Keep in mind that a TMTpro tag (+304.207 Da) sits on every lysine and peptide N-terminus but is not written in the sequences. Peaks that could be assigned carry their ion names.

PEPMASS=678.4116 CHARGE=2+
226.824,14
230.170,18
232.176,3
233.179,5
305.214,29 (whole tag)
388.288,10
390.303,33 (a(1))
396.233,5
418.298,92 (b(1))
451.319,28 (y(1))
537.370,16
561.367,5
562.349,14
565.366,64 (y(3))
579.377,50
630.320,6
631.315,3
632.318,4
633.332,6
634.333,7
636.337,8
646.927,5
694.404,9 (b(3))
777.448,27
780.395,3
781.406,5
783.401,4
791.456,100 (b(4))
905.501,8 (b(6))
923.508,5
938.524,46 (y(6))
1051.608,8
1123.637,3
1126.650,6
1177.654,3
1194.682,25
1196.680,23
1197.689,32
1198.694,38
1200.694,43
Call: LEFPGGK
Probability: 55%

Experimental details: Proteins were subjected to digestion with trypsin. Run on Orbitrap Fusion Lumos.